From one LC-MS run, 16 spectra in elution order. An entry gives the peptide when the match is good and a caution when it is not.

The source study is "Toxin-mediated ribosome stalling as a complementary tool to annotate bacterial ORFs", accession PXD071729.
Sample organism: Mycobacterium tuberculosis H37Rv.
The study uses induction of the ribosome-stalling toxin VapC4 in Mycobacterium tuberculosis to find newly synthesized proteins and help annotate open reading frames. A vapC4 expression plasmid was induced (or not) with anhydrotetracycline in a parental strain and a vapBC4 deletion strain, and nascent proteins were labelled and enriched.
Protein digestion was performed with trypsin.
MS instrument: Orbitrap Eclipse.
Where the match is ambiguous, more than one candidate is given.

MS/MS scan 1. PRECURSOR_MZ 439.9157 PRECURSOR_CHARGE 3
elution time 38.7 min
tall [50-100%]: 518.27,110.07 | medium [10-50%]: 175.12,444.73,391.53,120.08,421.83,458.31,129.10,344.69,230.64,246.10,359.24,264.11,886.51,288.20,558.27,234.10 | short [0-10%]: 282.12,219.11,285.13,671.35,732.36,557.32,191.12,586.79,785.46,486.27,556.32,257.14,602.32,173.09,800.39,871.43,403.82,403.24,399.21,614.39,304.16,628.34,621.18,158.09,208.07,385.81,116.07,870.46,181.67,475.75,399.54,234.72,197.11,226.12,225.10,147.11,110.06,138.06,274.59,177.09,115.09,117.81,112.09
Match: TSNKTGNGVVALR selected as M+1
Certainty: 99%
Peaks accounted for: [(175.12, "y1"), (288.20, "y2"), (359.24, "y3"), (458.31, "y4"), (614.39, "y6"), (785.46, "y8"), (886.51, "y9"), (158.09, "y1-NH3"), (556.32, "y11-NH3++"), (112.09, "R-NH3 immonium")]

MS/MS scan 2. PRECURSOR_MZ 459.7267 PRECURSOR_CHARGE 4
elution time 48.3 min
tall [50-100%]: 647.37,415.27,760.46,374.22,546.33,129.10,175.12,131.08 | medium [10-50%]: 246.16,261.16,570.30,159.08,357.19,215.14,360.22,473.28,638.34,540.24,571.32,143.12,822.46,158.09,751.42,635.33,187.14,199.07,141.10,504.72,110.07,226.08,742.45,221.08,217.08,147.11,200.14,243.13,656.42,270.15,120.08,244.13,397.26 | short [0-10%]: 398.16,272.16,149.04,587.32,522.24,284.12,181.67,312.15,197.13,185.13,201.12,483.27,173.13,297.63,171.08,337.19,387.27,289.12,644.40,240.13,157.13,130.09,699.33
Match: AKIESENPDAVANVQAR, carrying an aluminium ion in place of three protons (+23.958 Da) at an undetermined site
Certainty: 90%
Peaks accounted for: [(175.12, "y1"), (246.16, "y2"), (374.22, "y3"), (473.28, "y4"), (587.32, "y5"), (200.14, "b2"), (504.72, "b9++"), (540.24, "b10++"), (158.09, "y1-NH3"), (357.19, "y3-NH3"), (570.30, "y5-NH3")]

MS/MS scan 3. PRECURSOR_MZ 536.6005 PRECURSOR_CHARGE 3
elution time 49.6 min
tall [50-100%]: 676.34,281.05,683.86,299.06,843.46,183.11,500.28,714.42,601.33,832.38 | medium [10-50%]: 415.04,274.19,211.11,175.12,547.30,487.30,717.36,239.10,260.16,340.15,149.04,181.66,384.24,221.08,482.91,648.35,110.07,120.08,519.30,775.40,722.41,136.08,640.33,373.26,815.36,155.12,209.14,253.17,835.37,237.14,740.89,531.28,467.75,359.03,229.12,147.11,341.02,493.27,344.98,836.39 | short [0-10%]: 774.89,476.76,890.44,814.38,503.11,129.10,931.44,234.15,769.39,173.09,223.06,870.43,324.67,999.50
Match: IRNYEVDDDNVVR selected as M+1
Certainty: 99%
Peaks accounted for: [(175.12, "y1"), (274.19, "y2"), (373.26, "y3"), (487.30, "y4"), (717.36, "y6"), (832.38, "y7"), (931.44, "y8"), (384.24, "b3"), (547.30, "b4"), (676.34, "b5"), (890.44, "b7"), (815.36, "y7-NH3"), (253.17, "b2-NH3"), (519.30, "a4"), (648.35, "a5"), (136.08, "Y immonium")]

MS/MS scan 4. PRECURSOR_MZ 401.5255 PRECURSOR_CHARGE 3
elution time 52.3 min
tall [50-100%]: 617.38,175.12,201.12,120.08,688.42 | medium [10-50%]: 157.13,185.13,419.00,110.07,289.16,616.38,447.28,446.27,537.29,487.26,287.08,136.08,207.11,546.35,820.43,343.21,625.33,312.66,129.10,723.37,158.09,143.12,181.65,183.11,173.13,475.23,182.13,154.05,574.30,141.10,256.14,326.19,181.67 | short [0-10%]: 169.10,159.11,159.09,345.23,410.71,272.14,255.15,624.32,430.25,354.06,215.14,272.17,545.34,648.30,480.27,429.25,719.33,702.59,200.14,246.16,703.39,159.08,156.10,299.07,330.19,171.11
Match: FSM(ox)PWGHPAR selected as M+1
Certainty: 99%
Peaks accounted for: [(175.12, "y1"), (246.16, "y2"), (343.21, "y3"), (480.27, "y4"), (537.29, "y5"), (723.37, "y6"), (820.43, "y7"), (410.71, "y7++"), (158.09, "y1-NH3"), (326.19, "y3-NH3"), (207.11, "a2"), (110.07, "H immonium"), (120.08, "F immonium"), (159.09, "W immonium")]

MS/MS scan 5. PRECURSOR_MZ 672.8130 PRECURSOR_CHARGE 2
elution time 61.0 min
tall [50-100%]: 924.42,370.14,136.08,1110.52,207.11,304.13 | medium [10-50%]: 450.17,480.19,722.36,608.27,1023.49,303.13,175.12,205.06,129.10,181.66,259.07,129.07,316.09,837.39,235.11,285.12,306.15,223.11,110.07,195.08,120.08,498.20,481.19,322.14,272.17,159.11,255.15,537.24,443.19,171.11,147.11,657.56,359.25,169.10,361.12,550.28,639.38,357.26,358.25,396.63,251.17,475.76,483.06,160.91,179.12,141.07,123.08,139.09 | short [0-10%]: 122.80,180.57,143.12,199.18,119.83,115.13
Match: AYSVSDTANAW(kyn)R
Certainty: 85%
Peaks accounted for: [(175.12, "y1"), (550.28, "y4"), (722.36, "y6"), (837.39, "y7"), (924.42, "y8"), (1023.49, "y9"), (1110.52, "y10"), (235.11, "b2"), (322.14, "b3"), (304.13, "b3-H2O"), (207.11, "a2"), (136.08, "Y immonium")]

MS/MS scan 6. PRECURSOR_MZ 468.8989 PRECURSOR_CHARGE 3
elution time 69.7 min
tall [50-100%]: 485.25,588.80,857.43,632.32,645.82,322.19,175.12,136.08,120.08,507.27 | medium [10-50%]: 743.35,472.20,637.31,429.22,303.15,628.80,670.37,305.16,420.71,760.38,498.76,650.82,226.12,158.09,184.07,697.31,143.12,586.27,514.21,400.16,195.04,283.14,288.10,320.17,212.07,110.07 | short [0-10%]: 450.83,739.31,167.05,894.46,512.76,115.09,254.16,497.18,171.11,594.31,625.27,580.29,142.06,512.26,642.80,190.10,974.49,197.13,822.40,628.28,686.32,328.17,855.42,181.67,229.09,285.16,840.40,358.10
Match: NNYRPQFYFR
Certainty: 99%
Peaks accounted for: [(175.12, "y1"), (322.19, "y2"), (485.25, "y3"), (632.32, "y4"), (760.38, "y5"), (857.43, "y6"), (429.22, "y6++"), (507.27, "y7++"), (588.80, "y8++"), (645.82, "y9++"), (229.09, "b2"), (158.09, "y1-NH3"), (305.16, "y2-NH3"), (743.35, "y5-NH3"), (840.40, "y6-NH3"), (420.71, "y6-NH3++"), (498.76, "y7-NH3++"), (580.29, "y8-NH3++"), (637.31, "y9-NH3++"), (212.07, "b2-NH3"), (628.28, "b5-NH3"), (226.12, "PQ internal"), (254.16, "RP internal"), (320.17, "YR internal"), (120.08, "F immonium"), (136.08, "Y immonium")]

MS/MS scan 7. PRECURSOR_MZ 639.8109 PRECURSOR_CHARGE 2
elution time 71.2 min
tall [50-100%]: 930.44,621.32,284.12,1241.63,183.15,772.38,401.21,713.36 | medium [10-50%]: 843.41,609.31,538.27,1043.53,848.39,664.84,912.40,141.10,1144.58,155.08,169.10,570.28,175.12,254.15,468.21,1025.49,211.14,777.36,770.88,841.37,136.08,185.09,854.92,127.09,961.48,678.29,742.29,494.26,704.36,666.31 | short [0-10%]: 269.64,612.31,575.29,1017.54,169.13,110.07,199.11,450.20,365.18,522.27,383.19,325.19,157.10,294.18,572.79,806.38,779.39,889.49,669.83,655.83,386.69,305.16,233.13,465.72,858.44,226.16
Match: GPVIAVSDW(diox)M(ox)R
Certainty: 40%
Peaks accounted for: [(175.12, "y1"), (742.29, "y5"), (841.37, "y6"), (912.40, "y7"), (1025.49, "y8"), (155.08, "b2"), (254.15, "b3"), (678.29, "y5-CH4SO"), (777.36, "y6-CH4SO"), (848.39, "y7-CH4SO"), (961.48, "y8-CH4SO"), (127.09, "a2"), (226.16, "a3")]

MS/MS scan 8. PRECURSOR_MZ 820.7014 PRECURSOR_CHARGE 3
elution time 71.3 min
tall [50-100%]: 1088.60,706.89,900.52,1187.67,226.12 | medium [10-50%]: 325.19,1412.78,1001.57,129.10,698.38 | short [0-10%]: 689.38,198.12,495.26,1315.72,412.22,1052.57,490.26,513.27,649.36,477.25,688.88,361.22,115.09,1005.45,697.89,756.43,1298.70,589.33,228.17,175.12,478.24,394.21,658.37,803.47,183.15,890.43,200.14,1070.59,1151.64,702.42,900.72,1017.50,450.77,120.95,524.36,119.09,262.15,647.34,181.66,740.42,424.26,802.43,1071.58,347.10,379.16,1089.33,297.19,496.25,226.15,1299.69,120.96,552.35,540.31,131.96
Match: LADEGC(cam)HVLC(cam)ADIDGDAADAAATK selected as M+1
Certainty: 60%
Peaks accounted for: [(647.34, "y7"), (890.43, "y10"), (1005.45, "y11"), (129.10, "y1-H2O")]

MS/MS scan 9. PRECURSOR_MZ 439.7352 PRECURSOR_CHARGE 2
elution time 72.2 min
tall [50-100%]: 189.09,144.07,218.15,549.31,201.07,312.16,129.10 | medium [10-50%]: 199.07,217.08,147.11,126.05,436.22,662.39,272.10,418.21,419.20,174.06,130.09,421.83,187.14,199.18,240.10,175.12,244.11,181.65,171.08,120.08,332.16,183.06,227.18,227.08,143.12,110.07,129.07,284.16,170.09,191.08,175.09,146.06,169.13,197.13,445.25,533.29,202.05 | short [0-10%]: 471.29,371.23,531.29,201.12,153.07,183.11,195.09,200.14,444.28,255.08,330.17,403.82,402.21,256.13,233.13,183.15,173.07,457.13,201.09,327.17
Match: DTLLW(diox)AK
Certainty: 90%
Peaks accounted for: [(147.11, "y1"), (218.15, "y2"), (436.22, "y3"), (549.31, "y4"), (662.39, "y5"), (217.08, "b2"), (330.17, "b3"), (129.10, "y1-H2O"), (130.09, "y1-NH3"), (200.14, "y2-H2O"), (201.12, "y2-NH3"), (418.21, "y3-H2O"), (419.20, "y3-NH3"), (531.29, "y4-H2O"), (199.07, "b2-H2O"), (312.16, "b3-H2O"), (189.09, "a2"), (445.25, "LLW(diox) internal")]

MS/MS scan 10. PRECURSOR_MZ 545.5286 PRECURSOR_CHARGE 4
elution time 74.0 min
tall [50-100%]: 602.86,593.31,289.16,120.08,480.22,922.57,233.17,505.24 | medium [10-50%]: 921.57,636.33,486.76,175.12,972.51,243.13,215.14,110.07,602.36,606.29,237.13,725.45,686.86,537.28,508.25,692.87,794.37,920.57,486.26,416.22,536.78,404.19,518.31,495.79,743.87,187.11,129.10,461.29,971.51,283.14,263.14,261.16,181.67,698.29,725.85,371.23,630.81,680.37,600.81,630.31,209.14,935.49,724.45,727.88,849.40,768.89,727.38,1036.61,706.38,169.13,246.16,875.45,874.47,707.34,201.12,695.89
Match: HVENLVSGVHQALSTTTDNR selected as M+1
Certainty: 99%
Peaks accounted for: [(175.12, "y1"), (289.16, "y2"), (404.19, "y3"), (505.24, "y4"), (606.29, "y5"), (707.34, "y6"), (794.37, "y7"), (743.87, "y14++"), (237.13, "b2"), (480.22, "b4"), (593.31, "b5"), (935.49, "b9"), (536.78, "b10++"), (600.81, "b11++"), (636.33, "b12++"), (692.87, "b13++"), (727.38, "b14-H2O++"), (727.88, "b14-NH3++"), (209.14, "a2"), (110.07, "H immonium"), (537.28, "b10++ isotope")]

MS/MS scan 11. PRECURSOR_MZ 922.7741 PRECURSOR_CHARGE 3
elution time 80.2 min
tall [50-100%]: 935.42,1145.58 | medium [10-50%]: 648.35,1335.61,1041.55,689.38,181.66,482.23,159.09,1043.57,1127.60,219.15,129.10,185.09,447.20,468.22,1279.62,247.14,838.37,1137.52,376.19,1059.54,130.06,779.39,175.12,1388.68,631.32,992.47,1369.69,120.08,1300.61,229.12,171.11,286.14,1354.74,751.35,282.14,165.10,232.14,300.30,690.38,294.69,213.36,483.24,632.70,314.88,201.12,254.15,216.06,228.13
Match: KVLASLSDDEWNAPTTTPSGPDSYGR selected as M+2
Certainty: 80%
Alternatives: KVLASLSDDEWN(deam)APTTTPSGPDSYGR selected as M+1, probability 10%
Deamidation and a 13C precursor both add about 1 Da.
Peaks accounted for under the best match: [(175.12, "y1"), (232.14, "y2"), (482.23, "y4"), (751.35, "y7"), (838.37, "y8"), (935.42, "y9"), (468.22, "y9++"), (1137.52, "y11"), (1335.61, "y13"), (286.14, "TPS internal"), (159.09, "W immonium")]

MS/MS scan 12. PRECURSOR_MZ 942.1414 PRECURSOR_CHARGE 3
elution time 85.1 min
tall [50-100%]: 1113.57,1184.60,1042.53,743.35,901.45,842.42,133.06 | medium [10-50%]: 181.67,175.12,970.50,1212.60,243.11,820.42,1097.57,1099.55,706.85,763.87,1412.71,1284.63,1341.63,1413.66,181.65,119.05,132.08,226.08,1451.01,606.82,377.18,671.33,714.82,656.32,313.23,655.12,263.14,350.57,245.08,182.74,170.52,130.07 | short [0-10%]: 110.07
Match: NQPIRYEPVDEANLAAVTVSAAHSDR selected as M+1
Certainty: 99%
Peaks accounted for: [(175.12, "y1"), (377.18, "y3"), (656.32, "y6"), (743.35, "y7"), (842.42, "y8"), (1042.53, "y10"), (1113.57, "y11"), (1184.60, "y12"), (243.11, "b2"), (901.45, "b7"), (1097.57, "b9"), (1212.60, "b10"), (606.82, "b10++"), (1341.63, "b11"), (671.33, "b11++"), (1412.71, "b12"), (706.85, "b12++"), (763.87, "b13++"), (820.42, "b14++"), (226.08, "b2-NH3"), (245.08, "DE internal"), (110.07, "H immonium")]

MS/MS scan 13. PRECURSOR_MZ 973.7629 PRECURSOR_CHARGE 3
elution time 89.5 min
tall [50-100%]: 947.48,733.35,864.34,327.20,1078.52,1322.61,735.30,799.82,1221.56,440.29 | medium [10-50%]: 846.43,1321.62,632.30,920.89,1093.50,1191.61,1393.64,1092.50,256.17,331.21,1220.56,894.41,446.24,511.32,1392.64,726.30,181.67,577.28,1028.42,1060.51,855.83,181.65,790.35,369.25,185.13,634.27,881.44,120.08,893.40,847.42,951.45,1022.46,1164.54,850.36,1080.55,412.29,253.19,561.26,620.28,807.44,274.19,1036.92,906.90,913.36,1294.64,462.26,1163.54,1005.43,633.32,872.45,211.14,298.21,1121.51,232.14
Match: LDHSEHAGSGEFSDEELMTITADDVGR selected as M+1
Certainty: 99%
Peaks accounted for: [(232.14, "y2"), (331.21, "y3"), (446.24, "y4"), (561.26, "y5"), (632.30, "y6"), (733.35, "y7"), (846.43, "y8"), (947.48, "y9"), (1078.52, "y10"), (1191.61, "y11"), (790.35, "b7"), (634.27, "b12++"), (735.30, "b14++"), (799.82, "b15++"), (864.34, "b16++"), (920.89, "b17++"), (1036.92, "b19++"), (1060.51, "y10-H2O"), (726.30, "b14-H2O++"), (120.08, "F immonium")]

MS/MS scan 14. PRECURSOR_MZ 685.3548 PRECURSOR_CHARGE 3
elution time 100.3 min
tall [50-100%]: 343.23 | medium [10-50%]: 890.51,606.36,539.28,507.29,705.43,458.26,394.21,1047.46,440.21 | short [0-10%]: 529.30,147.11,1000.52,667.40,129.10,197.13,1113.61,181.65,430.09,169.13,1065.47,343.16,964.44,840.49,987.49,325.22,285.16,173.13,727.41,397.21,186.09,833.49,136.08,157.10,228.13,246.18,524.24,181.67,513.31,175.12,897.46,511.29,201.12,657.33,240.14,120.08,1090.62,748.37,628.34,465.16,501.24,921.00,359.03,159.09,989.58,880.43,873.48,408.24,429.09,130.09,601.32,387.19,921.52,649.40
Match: LGSELTM(ox)TDTVGQVVLGW(kyn)K
Certainty: 85%
Peaks accounted for: [(147.11, "y1"), (394.21, "y3"), (507.29, "y4"), (606.36, "y5"), (705.43, "y6"), (833.49, "y7"), (890.51, "y8"), (989.58, "y9"), (1090.62, "y10"), (387.19, "b4"), (601.32, "b6"), (748.37, "b7"), (964.44, "b9"), (1065.47, "b10"), (129.10, "y1-H2O"), (130.09, "y1-NH3"), (873.48, "y8-NH3"), (240.14, "b3-H2O"), (1047.46, "b10-H2O"), (285.16, "VGQ internal"), (465.16, "TM(ox)TD internal"), (159.09, "W immonium")]

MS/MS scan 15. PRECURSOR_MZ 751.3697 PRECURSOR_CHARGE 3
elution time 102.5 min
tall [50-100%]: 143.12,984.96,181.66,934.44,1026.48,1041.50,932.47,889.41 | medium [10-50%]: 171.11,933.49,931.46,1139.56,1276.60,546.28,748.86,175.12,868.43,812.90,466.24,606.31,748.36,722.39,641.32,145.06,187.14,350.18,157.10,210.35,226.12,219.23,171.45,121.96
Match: AVLTDEQVDAALHDLN(deam)GWQR
Certainty: 95%
Peaks accounted for: [(175.12, "y1"), (546.28, "y4"), (889.41, "y7"), (1026.48, "y8"), (1139.56, "y9"), (641.32, "y11++"), (748.36, "y13++"), (934.44, "y16++"), (984.96, "y17++"), (1041.50, "y18++"), (171.11, "b2"), (143.12, "a2"), (748.86, "y13++ isotope")]

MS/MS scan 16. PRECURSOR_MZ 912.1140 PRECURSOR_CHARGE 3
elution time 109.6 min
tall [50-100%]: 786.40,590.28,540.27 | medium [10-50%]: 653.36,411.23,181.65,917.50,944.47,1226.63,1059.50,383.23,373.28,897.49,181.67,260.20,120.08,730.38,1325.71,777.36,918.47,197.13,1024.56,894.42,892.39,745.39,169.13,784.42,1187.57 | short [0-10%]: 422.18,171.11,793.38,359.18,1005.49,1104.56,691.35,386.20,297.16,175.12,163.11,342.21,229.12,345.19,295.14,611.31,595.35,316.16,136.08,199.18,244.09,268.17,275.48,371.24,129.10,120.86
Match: IIGDGLAWAPAGFFEQDGTPVPAC(cam)SR selected as M+2
Certainty: 90%
Peaks accounted for: [(175.12, "y1"), (422.18, "y3"), (590.28, "y5"), (786.40, "y7"), (944.47, "y9"), (1059.50, "y10"), (1187.57, "y11"), (897.49, "b9"), (199.18, "a2"), (268.17, "VPA internal"), (297.16, "APAG internal"), (120.08, "F immonium")]